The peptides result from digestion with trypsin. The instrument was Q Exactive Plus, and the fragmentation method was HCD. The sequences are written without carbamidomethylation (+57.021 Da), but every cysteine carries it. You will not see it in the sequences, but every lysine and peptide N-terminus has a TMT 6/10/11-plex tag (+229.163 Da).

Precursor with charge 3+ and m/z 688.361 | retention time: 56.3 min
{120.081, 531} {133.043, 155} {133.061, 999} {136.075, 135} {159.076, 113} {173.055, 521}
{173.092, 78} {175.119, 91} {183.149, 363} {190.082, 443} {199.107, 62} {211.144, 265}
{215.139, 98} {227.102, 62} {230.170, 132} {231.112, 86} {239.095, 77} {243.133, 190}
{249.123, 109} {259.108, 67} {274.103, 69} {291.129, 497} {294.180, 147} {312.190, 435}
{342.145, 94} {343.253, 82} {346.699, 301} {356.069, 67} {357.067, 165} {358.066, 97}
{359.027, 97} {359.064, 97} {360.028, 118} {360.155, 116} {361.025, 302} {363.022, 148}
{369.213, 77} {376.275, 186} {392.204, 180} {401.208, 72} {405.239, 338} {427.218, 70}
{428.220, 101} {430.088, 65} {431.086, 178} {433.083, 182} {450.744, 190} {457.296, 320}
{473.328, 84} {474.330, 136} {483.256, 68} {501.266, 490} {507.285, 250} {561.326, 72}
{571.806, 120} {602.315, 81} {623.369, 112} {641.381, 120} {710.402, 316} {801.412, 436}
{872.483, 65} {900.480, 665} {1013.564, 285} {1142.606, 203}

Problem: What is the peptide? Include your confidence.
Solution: INPSCVIEFTATPITGN - 99%

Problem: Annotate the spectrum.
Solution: y1 at 133.06; y2 at 190.08; y3 at 291.13; y5 at 501.27; y6 at 602.32; b1 at 343.25; b2 at 457.30; b4 at 641.38; b5 at 801.41; b6 at 900.48; b7 at 1013.56; b8 at 1142.61; y2-NH3 at 173.06; y3-NH3 at 274.10; y5-H2O at 483.26; b4-H2O at 623.37; a6 at 872.48; internal TG at 159.08; internal TA at 173.09; internal PI-CO at 183.15; internal TP at 199.11; internal PI at 211.14; internal IT at 215.14; internal FT-H2O at 231.11; internal IE at 243.13; internal FT at 249.12; internal TPI-H2O at 294.18; internal TPI at 312.19; internal PITG at 369.21; imm F at 120.08; imm C(cam) at 133.04; whole tag at 230.17

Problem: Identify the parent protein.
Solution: Restriction endonuclease subunit R (E8L03_10900, A0ABX6NGR6), residues 233 to 249.

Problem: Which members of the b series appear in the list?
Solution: b1, b2, b4, b5, b6, b7 and b8.

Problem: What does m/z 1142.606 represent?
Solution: m/z 1142.606, ion b8, the first 8 residues (INPSCVIE), charge 1+.